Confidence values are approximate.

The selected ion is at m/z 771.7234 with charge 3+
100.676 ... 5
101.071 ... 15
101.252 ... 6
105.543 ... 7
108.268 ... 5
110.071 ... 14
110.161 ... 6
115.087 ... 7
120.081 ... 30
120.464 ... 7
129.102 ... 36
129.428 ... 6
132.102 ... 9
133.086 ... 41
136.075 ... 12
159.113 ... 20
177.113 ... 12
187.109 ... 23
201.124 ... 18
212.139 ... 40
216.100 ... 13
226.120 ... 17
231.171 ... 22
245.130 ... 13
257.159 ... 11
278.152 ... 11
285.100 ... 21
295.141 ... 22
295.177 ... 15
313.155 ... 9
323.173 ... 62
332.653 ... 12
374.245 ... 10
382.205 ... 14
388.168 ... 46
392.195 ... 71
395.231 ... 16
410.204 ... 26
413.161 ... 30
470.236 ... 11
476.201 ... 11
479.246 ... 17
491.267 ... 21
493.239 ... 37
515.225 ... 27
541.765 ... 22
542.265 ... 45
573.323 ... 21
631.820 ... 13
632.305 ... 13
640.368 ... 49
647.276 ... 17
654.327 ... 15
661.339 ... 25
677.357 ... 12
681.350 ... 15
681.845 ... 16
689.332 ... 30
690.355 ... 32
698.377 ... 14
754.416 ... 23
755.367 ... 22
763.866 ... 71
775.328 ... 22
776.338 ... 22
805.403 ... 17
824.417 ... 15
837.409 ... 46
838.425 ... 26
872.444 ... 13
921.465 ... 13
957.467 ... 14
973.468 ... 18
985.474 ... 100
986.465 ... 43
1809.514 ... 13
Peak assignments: y1 at 132.102 | y2 at 231.171 | y6 at 640.368 | b2 at 285.100 | b3 at 413.161 | b5 at 647.276 | b6 at 775.328 | b6^2 at 388.168 | b8 at 985.474 | b8^2 at 493.239 | b9^2 at 541.765 | b12^2 at 690.355 | b13^2 at 763.866 | b14^2 at 837.409 | b8-CH4SO at 921.465 | b11-H2O^2 at 631.820 | b11-NH3^2 at 632.305 | b12-H2O^2 at 681.350 | b12-NH3^2 at 681.845 | b13-NH3^2 at 755.367 | internal PPQ at 323.173 | internal PPTV at 395.231 | internal PPQS at 410.204 | internal PPTVM[Oxidation] at 542.265 | internal PPTVM[Oxidation]F at 689.332 | immonium Q at 101.071 | immonium H at 110.071 | immonium F at 120.081 | b6 13C at 776.338
Candidate: M[Oxidation]HQPHQPLPPTVM[Oxidation]FPPQSVL
Certainty: confident, 99%
Could also be: none
Chemical formula: C105H161N27O28S2 | Bond coverage: 11 of 19 | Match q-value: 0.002 | Taxon: Bos taurus | Neutral mass: 2312.148 Da | Stretches of unproven order: M1-H2, P4-H5, P7-L8, P10-V12, P15-S18

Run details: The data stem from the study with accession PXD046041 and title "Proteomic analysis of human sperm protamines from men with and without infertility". The material is from Homo sapiens. Protease used: chymotrypsin. What were the spectra measured on? Orbitrap Fusion Lumos.